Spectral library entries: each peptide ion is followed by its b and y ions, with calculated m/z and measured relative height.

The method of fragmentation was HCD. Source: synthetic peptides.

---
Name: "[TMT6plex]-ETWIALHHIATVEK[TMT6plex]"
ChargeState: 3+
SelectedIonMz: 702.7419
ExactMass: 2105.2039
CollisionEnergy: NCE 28
peaks:
- [359.213, 2.0, "b1+"]
- [376.276, 16.0, "y1+"]
- [460.260, 2.0, "b2+"]
- [505.318, 28.0, "y2+"]
- [513.811, 46.0, "y7++"]
- [540.806, 42.0, "b7++"]
- [582.340, 16.0, "y8++"]
- [604.387, 16.0, "y3+"]
- [609.335, 92.0, "b8++"]
- [638.882, 2.0, "y9++"]
- [646.340, 4.0, "b3+"]
- [665.877, 71.0, "b9++"]
- [674.401, 2.0, "y10++"]
- [701.396, 42.0, "b10++"]
- [705.434, 37.0, "y4+"]
- [730.943, 2.0, "y11++"]
- [751.919, 7.0, "b11++"]
- [759.424, 7.0, "b4+"]
- [776.472, 100.0, "y5+"]
- [801.454, 6.0, "b12++"]
- [830.461, 17.0, "b5+"]
- [865.975, 5.0, "b13++"]
- [889.556, 44.0, "y6+"]
- [943.545, 38.0, "b6+"]
- [1026.615, 12.0, "y7+"]
- [1080.604, 25.0, "b7+"]
- [1163.673, 2.0, "y8+"]

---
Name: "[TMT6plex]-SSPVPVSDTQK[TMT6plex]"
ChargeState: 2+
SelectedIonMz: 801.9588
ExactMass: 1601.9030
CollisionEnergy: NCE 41
peaks:
- [317.202, 69.0, "b1+"]
- [376.276, 47.0, "y1+"]
- [404.234, 100.0, "b2+"]
- [501.287, 15.0, "b3+"]
- [502.285, 7.0, "y7++"]
- [504.334, 26.0, "y2+"]
- [600.355, 80.0, "b4+"]
- [605.382, 79.0, "y3+"]
- [697.408, 6.0, "b5+"]
- [720.409, 18.0, "y4+"]
- [796.477, 12.0, "b6+"]
- [807.441, 51.0, "y5+"]
- [883.509, 4.0, "b7+"]
- [906.509, 11.0, "y6+"]
- [998.536, 20.0, "b8+"]
- [1003.562, 97.0, "y7+"]
- [1099.583, 3.0, "b9+"]
- [1102.631, 6.0, "y8+"]
- [1199.683, 17.0, "y9+"]
- [1227.642, 3.0, "b10+"]
- [1286.715, 5.0, "y10+"]

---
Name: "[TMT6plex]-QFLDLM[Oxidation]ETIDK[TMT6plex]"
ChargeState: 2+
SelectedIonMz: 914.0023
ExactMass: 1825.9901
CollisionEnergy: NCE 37
peaks:
- [358.229, 71.0, "b1+"]
- [376.276, 100.0, "y1+"]
- [491.303, 25.0, "y2+"]
- [505.297, 44.0, "b2+"]
- [604.387, 18.0, "y3+"]
- [618.381, 23.0, "b3+"]
- [705.434, 25.0, "y4+"]
- [733.408, 93.0, "b4+"]
- [834.477, 12.0, "y5+"]
- [846.492, 24.0, "b5+"]
- [981.512, 1.0, "y6+"]
- [993.528, 2.0, "b6+"]
- [1094.596, 2.0, "y7+"]
- [1122.570, 1.0, "b7+"]
- [1451.729, 1.0, "b10+"]

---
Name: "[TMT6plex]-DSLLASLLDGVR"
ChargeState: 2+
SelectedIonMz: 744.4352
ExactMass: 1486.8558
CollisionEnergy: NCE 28
peaks:
- [175.119, 13.0, "y1+"]
- [331.209, 100.0, "y3+"]
- [345.197, 14.0, "b1+"]
- [432.229, 5.0, "b2+"]
- [545.313, 10.0, "b3+"]
- [658.397, 10.0, "b4+"]
- [729.434, 15.0, "b5+"]
- [759.436, 5.0, "y7+"]
- [816.466, 5.0, "b6+"]
- [830.473, 9.0, "y8+"]
- [929.551, 5.0, "b7+"]
- [943.557, 8.0, "y9+"]
- [1056.641, 4.0, "y10+"]
- [1143.673, 7.0, "y11+"]
- [1157.661, 58.0, "b9+"]
- [1313.751, 6.0, "b11+"]

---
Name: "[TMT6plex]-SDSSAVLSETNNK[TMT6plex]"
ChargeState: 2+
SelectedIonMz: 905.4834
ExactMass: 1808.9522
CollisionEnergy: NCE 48
peaks:
- [317.202, 29.0, "b1+"]
- [376.276, 31.0, "y1+"]
- [432.229, 100.0, "b2+"]
- [490.319, 13.0, "y2+"]
- [519.261, 35.0, "b3+"]
- [604.362, 8.0, "y3+"]
- [606.293, 83.0, "b4+"]
- [677.330, 86.0, "b5+"]
- [705.409, 6.0, "y4+"]
- [776.399, 36.0, "b6+"]
- [834.452, 1.0, "y5+"]
- [889.483, 9.0, "b7+"]
- [921.484, 4.0, "y6+"]
- [976.515, 4.0, "b8+"]
- [1034.568, 2.0, "y7+"]
- [1105.557, 2.0, "b9+"]

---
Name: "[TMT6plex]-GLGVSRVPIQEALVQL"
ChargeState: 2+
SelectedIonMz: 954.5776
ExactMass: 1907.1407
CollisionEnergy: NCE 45
peaks:
- [132.102, 16.0, "y1+"]
- [260.160, 6.0, "y2+"]
- [287.192, 41.0, "b1+"]
- [457.297, 40.0, "b3+"]
- [498.314, 8.0, "b8++"]
- [554.856, 12.0, "b9++"]
- [556.366, 59.0, "b4+"]
- [618.885, 51.0, "b10++"]
- [643.398, 22.0, "b5+"]
- [683.406, 100.0, "b11++"]
- [718.925, 31.0, "b12++"]
- [726.433, 2.0, "y13++"]
- [775.467, 3.0, "b13++"]
- [799.499, 18.0, "b6+"]
- [898.567, 5.0, "b7+"]
- [1108.704, 6.0, "b9+"]
- [1109.656, 2.0, "y10+"]
- [1236.763, 5.0, "b10+"]
- [1365.805, 17.0, "b11+"]
- [1436.842, 3.0, "b12+"]
- [1621.964, 2.0, "y15+"]

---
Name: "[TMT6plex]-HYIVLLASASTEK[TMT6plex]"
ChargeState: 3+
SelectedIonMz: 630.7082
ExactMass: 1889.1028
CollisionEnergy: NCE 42
peaks:
- [265.650, 16.0, "b2++"]
- [322.192, 66.0, "b3++"]
- [367.229, 40.0, "b1+"]
- [371.726, 98.0, "b4++"]
- [376.276, 92.0, "y1+"]
- [428.268, 28.0, "b5++"]
- [484.810, 2.0, "b6++"]
- [505.318, 43.0, "y2+"]
- [530.292, 78.0, "b2+"]
- [606.366, 24.0, "y3+"]
- [643.377, 91.0, "b3+"]
- [693.398, 39.0, "y4+"]
- [742.445, 100.0, "b4+"]
- [764.435, 15.0, "y5+"]
- [851.467, 12.0, "y6+"]
- [855.529, 44.0, "b5+"]
- [922.504, 8.0, "y7+"]
- [968.613, 3.0, "b6+"]

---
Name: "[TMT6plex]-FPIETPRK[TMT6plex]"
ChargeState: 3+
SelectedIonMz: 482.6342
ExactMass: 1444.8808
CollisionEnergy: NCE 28
peaks:
- [315.218, 11.6, "y3++"]
- [365.742, 100.0, "y4++"]
- [376.276, 14.0, "y1+"]
- [377.239, 46.5, "b1+"]
- [474.291, 4.7, "b2+"]
- [535.332, 95.4, "y7++"]
- [587.375, 25.6, "b3+"]
- [716.418, 69.8, "b4+"]
- [817.466, 9.3, "b5+"]
- [859.520, 2.3, "y5+"]
- [1069.657, 4.7, "y7+"]

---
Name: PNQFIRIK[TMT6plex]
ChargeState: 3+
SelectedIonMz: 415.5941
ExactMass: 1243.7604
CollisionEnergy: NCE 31
peaks:
- [212.103, 8.0, "b2+"]
- [323.234, 5.0, "y3++"]
- [340.162, 2.0, "b3+"]
- [376.276, 9.0, "y1+"]
- [379.776, 13.0, "y4++"]
- [453.310, 15.0, "y5++"]
- [489.360, 6.0, "y2+"]
- [517.340, 33.0, "y6++"]
- [574.361, 100.0, "y7++"]

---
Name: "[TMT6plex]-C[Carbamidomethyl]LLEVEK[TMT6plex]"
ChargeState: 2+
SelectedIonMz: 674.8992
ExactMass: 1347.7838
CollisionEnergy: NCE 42
peaks:
- [376.276, 49.0, "y1+"]
- [390.201, 100.0, "b1+"]
- [503.285, 45.0, "b2+"]
- [505.318, 25.0, "y2+"]
- [604.387, 20.0, "y3+"]
- [616.369, 27.0, "b3+"]
- [733.429, 13.0, "y4+"]
- [745.412, 43.0, "b4+"]
- [844.480, 11.0, "b5+"]
- [846.513, 10.0, "y5+"]
- [959.597, 6.0, "y6+"]
- [973.523, 7.0, "b6+"]

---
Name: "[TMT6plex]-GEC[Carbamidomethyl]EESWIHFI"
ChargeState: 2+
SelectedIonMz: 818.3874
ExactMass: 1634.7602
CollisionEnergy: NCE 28
peaks:
- [279.170, 5.0, "y2+"]
- [416.234, 40.0, "b2+"]
- [529.313, 4.0, "y4+"]
- [679.306, 100.0, "b9++"]
- [705.307, 2.0, "b4+"]
- [715.393, 1.0, "y5+"]
- [752.840, 50.0, "b10++"]
- [802.425, 2.0, "y6+"]
- [834.350, 6.0, "b5+"]
- [921.382, 12.0, "b6+"]
- [1107.461, 25.0, "b7+"]
- [1220.546, 62.0, "b8+"]
- [1357.604, 1.0, "b9+"]